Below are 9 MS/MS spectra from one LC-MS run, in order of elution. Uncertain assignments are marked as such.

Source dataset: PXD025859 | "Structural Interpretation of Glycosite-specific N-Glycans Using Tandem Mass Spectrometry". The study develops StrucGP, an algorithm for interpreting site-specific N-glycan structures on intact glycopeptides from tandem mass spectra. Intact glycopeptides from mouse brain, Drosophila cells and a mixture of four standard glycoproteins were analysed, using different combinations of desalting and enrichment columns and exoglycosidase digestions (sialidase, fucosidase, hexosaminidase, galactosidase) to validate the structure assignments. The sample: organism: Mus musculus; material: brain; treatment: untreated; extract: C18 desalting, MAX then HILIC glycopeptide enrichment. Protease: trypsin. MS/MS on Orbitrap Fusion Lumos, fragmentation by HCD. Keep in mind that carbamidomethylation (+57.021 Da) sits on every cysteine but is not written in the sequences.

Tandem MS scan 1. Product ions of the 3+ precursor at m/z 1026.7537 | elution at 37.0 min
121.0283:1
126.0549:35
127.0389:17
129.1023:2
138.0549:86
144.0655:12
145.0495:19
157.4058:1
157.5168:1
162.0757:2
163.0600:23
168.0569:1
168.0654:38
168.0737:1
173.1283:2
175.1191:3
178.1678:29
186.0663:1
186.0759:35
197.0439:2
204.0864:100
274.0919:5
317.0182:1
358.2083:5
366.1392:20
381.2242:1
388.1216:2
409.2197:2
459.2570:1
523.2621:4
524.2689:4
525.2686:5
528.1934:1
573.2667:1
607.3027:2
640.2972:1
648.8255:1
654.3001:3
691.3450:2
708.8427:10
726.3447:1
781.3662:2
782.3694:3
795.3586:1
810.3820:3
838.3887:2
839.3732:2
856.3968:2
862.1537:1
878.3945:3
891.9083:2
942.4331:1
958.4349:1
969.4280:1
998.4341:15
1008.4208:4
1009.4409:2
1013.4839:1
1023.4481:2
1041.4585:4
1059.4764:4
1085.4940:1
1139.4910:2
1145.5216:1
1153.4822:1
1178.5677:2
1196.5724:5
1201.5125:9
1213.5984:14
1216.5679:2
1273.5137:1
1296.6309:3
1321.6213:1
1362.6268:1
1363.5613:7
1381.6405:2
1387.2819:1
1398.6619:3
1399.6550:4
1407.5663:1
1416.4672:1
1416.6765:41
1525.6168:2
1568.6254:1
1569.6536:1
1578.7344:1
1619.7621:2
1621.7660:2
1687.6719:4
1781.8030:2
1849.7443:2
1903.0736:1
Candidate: SIAHN[+1864.6342]MTTPNK
Assignment confidence: good
PTMs: an N-glycan of composition HexNAc2Hex9 on N5 | Explained intensity: 59% | Bonds covered: 6 of 10 | Measured neutral mass: 3077.239 Da
Fragment matches: [(204.0864, "ox HexNAc"), (138.0549, "ox HexNAc fragment"), (1416.6765, "Y1"), (168.0654, "ox HexNAc-2H2O"), (186.0759, "ox HexNAc-H2O"), (366.1392, "ox HexHexNAc"), (1213.5984, "Y0"), (144.0655, "ox HexNAc fragment"), (708.8427, "Y1++"), (358.2083, "y3"), (523.2621, "b5"), (810.3820, "Y2++"), (654.3001, "b6"), (1781.8030, "Y3"), (607.3027, "Y0++"), (1619.7621, "Y2"), (129.1023, "y1-H2O"), (173.1283, "a2"), (856.3968, "b8"), (838.3887, "b8-H2O"), (691.3450, "y6"), (409.2197, "b4"), (839.3732, "b8-NH3"), (528.1934, "ox Hex2HexNAc"), (381.2242, "a4"), (459.2570, "y4"), (1013.4839, "y9")]

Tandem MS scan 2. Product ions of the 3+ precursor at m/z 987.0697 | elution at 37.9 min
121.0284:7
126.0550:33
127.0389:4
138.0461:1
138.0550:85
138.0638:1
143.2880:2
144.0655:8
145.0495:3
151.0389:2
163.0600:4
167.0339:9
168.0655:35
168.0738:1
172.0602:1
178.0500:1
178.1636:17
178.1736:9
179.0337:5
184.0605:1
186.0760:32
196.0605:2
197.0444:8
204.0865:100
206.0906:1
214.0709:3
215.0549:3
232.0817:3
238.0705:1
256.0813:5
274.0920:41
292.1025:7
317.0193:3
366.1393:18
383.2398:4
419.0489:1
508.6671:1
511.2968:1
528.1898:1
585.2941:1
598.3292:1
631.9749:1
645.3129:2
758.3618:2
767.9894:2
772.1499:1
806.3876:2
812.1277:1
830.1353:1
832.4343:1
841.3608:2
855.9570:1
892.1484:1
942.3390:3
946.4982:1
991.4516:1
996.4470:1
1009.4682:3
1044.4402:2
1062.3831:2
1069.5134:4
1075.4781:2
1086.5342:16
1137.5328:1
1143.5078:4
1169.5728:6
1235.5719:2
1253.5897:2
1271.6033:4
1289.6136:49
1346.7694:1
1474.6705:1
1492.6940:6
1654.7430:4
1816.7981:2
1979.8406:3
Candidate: TLN[+1872.6505]CSGAHVK
Assignment confidence: good
PTMs: an N-glycan of composition HexNAc3Hex6NeuAc1 on N3 | Explained intensity: 69% | Bonds covered: 5 of 9 | Measured neutral mass: 2958.187 Da
Fragment matches: [(204.0865, "ox HexNAc"), (138.0550, "ox HexNAc fragment"), (1289.6136, "Y1"), (274.0920, "ox NeuAc-H2O"), (168.0655, "ox HexNAc-2H2O"), (186.0760, "ox HexNAc-H2O"), (366.1393, "ox HexHexNAc"), (1086.5342, "Y0"), (144.0655, "ox HexNAc fragment"), (292.1025, "ox NeuAc"), (1492.6940, "Y2"), (1654.7430, "Y3"), (383.2398, "y3"), (645.3129, "Y1++"), (758.3618, "y7"), (1816.7981, "Y4"), (841.3608, "b8"), (528.1898, "ox Hex2HexNAc"), (598.3292, "y6"), (511.2968, "y5")]

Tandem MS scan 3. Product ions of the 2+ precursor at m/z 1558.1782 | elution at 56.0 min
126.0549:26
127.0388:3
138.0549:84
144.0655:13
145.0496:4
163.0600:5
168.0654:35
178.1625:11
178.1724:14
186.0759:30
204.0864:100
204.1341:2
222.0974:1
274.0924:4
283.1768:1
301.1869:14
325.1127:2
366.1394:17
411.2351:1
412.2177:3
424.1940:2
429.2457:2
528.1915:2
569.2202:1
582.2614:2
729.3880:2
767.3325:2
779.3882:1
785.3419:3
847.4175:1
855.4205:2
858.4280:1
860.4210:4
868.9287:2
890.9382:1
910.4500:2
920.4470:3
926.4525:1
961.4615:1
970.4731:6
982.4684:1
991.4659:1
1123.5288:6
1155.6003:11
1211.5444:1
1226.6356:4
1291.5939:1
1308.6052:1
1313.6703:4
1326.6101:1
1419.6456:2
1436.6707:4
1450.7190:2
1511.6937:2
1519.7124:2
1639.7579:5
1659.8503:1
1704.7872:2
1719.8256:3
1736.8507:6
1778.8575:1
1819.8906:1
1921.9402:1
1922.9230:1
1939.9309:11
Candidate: TAN[+1378.4757]HSAPSLENSVQPGK
Assignment confidence: good
PTMs: an N-glycan of composition HexNAc2Hex6 on N3 | Explained intensity: 75% | Bonds covered: 9 of 16 | Measured neutral mass: 3114.342 Da
Fragment matches: [(204.0864, "ox HexNAc"), (138.0549, "ox HexNAc fragment"), (168.0654, "ox HexNAc-2H2O"), (186.0759, "ox HexNAc-H2O"), (366.1394, "ox HexHexNAc"), (301.1869, "y3"), (144.0655, "ox HexNAc fragment"), (1939.9309, "Y1"), (1155.6003, "y11"), (970.4731, "Y1++"), (1736.8507, "Y0"), (1313.6703, "y13"), (1226.6356, "y12"), (1436.6707, "b14"), (412.2177, "y4-NH3"), (868.9287, "Y0++"), (729.3880, "y7"), (424.1940, "b4"), (204.1341, "y2"), (429.2457, "y4"), (1450.7190, "y14"), (1419.6456, "b14-NH3"), (528.1915, "ox Hex2HexNAc"), (582.2614, "b6"), (411.2351, "y4-H2O"), (858.4280, "y8"), (283.1768, "y3-H2O"), (1291.5939, "b13-NH3"), (1308.6052, "b13")]

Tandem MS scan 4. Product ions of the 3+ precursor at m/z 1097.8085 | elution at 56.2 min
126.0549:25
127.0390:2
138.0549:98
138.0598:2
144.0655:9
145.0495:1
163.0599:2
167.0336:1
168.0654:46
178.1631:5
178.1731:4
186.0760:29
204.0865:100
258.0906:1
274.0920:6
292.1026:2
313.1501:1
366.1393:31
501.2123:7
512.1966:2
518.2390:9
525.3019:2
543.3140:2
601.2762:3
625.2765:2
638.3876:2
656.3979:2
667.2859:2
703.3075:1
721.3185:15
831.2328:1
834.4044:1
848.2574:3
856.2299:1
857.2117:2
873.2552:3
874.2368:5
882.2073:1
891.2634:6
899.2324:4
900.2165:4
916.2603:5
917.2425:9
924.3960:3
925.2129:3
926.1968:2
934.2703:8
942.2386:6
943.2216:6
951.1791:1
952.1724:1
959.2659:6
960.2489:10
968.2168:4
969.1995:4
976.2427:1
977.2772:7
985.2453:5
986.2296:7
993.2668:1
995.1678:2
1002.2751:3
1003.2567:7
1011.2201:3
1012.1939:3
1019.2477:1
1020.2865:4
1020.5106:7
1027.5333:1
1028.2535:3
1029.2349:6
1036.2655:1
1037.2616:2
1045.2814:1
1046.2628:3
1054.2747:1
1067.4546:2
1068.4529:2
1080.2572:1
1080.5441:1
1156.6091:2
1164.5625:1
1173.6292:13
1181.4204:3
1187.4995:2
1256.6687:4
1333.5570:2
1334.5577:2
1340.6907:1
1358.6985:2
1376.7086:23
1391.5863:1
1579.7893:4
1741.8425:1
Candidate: LVTQTIPCNK, glycosylated (about 2118 Da of glycan, composition uncertain)
Assignment confidence: good
Measured neutral mass: 3290.404 Da
Fragment matches: [(204.0865, "ox HexNAc"), (138.0549, "ox HexNAc fragment"), (168.0654, "ox HexNAc-2H2O"), (366.1393, "ox HexHexNAc"), (186.0760, "ox HexNAc-H2O"), (1376.7086, "Y1"), (1173.6292, "Y0"), (518.2390, "y4"), (144.0655, "ox HexNAc fragment"), (501.2123, "y4-NH3"), (1579.7893, "Y2"), (638.3876, "b6-H2O"), (525.3019, "b5-H2O"), (512.1966, "ox HexHexNAcFuc"), (543.3140, "b5"), (656.3979, "b6"), (1027.5333, "b9"), (258.0906, "int. PC"), (1741.8425, "Y3")]

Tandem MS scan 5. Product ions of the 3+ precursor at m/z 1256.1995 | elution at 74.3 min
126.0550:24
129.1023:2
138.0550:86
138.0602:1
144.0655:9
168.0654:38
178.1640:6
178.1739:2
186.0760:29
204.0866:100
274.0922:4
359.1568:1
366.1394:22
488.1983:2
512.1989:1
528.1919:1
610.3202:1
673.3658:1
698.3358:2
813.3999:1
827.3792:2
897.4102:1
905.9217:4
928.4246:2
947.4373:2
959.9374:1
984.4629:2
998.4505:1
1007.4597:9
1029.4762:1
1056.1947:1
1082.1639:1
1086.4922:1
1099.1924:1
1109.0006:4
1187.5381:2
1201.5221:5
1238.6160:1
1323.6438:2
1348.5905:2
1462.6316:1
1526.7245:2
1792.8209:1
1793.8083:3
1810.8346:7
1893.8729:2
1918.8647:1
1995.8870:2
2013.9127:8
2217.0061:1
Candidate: KDDEPLETTGDFNTTK with an N-glycan of about 1956 Da, composition not settled
Assignment confidence: good
Measured neutral mass: 3765.577 Da
Fragment matches: [(204.0866, "ox HexNAc"), (138.0550, "ox HexNAc fragment"), (168.0654, "ox HexNAc-2H2O"), (186.0760, "ox HexNAc-H2O"), (366.1394, "ox HexHexNAc"), (144.0655, "ox HexNAc fragment"), (1007.4597, "Y1++"), (2013.9127, "Y1"), (1810.8346, "Y0"), (1201.5221, "b11"), (905.9217, "Y0++"), (1109.0006, "Y2++"), (488.1983, "b4"), (827.3792, "b7"), (1323.6438, "y12"), (129.1023, "y1-H2O"), (928.4246, "b8"), (984.4629, "y9"), (698.3358, "b6"), (1348.5905, "b12"), (359.1568, "b3"), (1086.4922, "b10"), (1029.4762, "b9"), (1462.6316, "b13"), (610.3202, "y5"), (2217.0061, "Y2"), (512.1989, "ox HexHexNAcFuc"), (528.1919, "ox Hex2HexNAc")]

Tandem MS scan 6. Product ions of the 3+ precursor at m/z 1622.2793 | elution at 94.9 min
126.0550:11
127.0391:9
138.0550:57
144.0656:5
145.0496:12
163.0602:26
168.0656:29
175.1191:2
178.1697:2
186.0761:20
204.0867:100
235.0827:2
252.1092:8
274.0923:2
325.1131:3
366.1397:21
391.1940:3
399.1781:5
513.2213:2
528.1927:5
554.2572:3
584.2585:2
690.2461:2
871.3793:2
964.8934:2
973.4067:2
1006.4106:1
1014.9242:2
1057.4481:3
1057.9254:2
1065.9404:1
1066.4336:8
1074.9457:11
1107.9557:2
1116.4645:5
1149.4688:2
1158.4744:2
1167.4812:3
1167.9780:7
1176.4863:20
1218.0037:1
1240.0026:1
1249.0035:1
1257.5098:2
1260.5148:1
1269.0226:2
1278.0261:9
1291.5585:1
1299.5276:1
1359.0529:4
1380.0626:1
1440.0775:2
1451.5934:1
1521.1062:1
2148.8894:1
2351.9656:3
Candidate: NHFNANCSFWNYSER carrying about 2919 Da of N-glycan of unsettled composition
Assignment confidence: good
Measured neutral mass: 4863.816 Da
Fragment matches: [(204.0867, "ox HexNAc"), (138.0550, "ox HexNAc fragment"), (168.0656, "ox HexNAc-2H2O"), (366.1397, "ox HexHexNAc"), (1176.4863, "Y2++"), (186.0761, "ox HexNAc-H2O"), (1074.9457, "Y1++"), (252.1092, "b2"), (528.1927, "ox Hex2HexNAc"), (144.0656, "ox HexNAc fragment"), (399.1781, "b3"), (2351.9656, "Y2"), (391.1940, "y3"), (554.2572, "y4"), (235.0827, "b2-NH3"), (584.2585, "b5"), (274.0923, "ox NeuAc-H2O"), (1257.5098, "Y3++"), (513.2213, "b4"), (175.1191, "y1"), (973.4067, "Y0++"), (2148.8894, "Y1")]

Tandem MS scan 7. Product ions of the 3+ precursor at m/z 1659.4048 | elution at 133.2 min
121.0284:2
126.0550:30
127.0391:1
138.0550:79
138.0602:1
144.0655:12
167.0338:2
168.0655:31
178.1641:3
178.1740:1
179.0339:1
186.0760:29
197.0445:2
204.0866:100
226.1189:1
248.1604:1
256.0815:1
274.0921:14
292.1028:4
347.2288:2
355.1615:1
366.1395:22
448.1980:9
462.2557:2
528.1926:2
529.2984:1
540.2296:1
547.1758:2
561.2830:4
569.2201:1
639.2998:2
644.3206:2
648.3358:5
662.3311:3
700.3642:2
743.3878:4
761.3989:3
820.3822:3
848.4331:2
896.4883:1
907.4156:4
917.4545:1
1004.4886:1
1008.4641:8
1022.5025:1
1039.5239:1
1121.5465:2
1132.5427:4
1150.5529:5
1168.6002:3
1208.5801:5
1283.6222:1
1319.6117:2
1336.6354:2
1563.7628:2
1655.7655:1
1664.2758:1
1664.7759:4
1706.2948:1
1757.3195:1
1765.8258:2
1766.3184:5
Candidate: FYHITVSSSQPNSSNDNIQSITSGDWDVTK with an N-glycan of about 1648 Da, composition not settled, taking the precursor as the M+1 isotope peak
Assignment confidence: good
Measured neutral mass: 4975.193 Da
Fragment matches: [(204.0866, "ox HexNAc"), (138.0550, "ox HexNAc fragment"), (168.0655, "ox HexNAc-2H2O"), (186.0760, "ox HexNAc-H2O"), (366.1395, "ox HexHexNAc"), (144.0655, "ox HexNAc fragment"), (448.1980, "b3"), (1008.4641, "y9"), (1766.3184, "Y1++ isotope"), (648.3358, "y5"), (1208.5801, "y11"), (1150.5529, "b10"), (743.3878, "b6-H2O"), (561.2830, "b4"), (1132.5427, "b10-H2O"), (1664.7759, "Y0++ isotope"), (907.4156, "y8"), (761.3989, "b6"), (662.3311, "b5"), (820.3822, "y7"), (1563.7628, "y14"), (1336.6354, "y12"), (644.3206, "b5-H2O"), (1121.5465, "y10"), (347.2288, "y3"), (848.4331, "b7"), (1765.8258, "Y1++"), (462.2557, "y4"), (1319.6117, "y12-NH3"), (528.1926, "ox Hex2HexNAc"), (1664.2758, "Y0++"), (248.1604, "y2"), (1004.4886, "b9-H2O"), (226.1189, "int. QP"), (917.4545, "b8-H2O"), (1022.5025, "b9")]

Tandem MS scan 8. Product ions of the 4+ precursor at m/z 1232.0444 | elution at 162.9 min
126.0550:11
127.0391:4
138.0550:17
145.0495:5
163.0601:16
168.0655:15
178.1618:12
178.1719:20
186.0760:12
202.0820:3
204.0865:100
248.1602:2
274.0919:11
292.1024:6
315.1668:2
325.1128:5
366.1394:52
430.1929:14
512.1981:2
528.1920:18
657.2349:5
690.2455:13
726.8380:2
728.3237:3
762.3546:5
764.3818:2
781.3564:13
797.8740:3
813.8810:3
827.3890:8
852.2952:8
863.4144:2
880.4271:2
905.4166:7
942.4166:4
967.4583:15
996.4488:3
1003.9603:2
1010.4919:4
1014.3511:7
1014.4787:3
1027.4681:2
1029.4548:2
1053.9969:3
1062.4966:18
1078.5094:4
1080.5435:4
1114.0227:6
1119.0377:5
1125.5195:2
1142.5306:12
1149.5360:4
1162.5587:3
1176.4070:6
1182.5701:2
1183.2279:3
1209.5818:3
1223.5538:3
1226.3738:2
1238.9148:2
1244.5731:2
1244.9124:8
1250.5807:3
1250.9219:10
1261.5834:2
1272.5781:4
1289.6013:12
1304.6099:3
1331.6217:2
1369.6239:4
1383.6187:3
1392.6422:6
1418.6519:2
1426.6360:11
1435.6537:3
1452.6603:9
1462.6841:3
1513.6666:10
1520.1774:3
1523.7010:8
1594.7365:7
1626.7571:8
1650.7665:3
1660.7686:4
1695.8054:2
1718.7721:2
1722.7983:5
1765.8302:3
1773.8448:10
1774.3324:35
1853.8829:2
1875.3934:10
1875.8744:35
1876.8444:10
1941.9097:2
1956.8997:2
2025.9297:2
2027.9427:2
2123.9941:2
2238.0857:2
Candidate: not identified
Measured neutral mass: 4924.148 Da

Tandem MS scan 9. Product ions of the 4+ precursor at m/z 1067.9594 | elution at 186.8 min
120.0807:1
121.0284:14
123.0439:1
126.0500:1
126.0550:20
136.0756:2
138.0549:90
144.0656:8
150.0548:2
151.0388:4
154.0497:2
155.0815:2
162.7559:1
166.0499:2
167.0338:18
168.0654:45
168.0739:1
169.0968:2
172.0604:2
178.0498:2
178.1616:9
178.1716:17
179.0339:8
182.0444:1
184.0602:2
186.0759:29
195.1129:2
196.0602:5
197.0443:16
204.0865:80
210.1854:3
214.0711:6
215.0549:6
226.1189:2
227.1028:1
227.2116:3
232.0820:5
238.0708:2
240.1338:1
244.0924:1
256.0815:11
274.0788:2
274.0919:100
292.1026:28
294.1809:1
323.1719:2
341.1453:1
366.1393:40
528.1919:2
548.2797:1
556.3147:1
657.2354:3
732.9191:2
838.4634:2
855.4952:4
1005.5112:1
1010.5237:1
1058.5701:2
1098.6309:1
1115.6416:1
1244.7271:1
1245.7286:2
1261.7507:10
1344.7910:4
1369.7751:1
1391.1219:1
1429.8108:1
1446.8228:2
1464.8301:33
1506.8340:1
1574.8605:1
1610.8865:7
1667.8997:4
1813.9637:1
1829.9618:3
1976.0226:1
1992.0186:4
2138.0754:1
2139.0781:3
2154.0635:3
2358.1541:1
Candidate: LGVTN[+3007.0580]ASLVLFK
Assignment confidence: good
PTMs: an N-glycan of composition HexNAc5Hex6Fuc1NeuAc3 on N5 | Explained intensity: 71% | Bonds covered: 4 of 11 | Measured neutral mass: 4267.808 Da
Fragment matches: [(274.0919, "ox NeuAc-H2O"), (138.0549, "ox HexNAc fragment"), (204.0865, "ox HexNAc"), (168.0654, "ox HexNAc-2H2O"), (366.1393, "ox HexHexNAc"), (1464.8301, "Y1"), (186.0759, "ox HexNAc-H2O"), (292.1026, "ox NeuAc"), (1261.7507, "Y0"), (144.0656, "ox HexNAc fragment"), (1610.8865, "Y1+Fuc"), (1992.0186, "Y4"), (855.4952, "b9"), (1667.8997, "Y2"), (657.2354, "ox HexHexNAcNeuAc"), (1829.9618, "Y3"), (2154.0635, "Y5"), (838.4634, "b9-NH3"), (528.1919, "ox Hex2HexNAc"), (732.9191, "Y1++"), (120.0807, "immonium F"), (294.1809, "y2"), (556.3147, "b6"), (1115.6416, "b11"), (1813.9637, "Y2+Fuc"), (1098.6309, "b11-NH3")]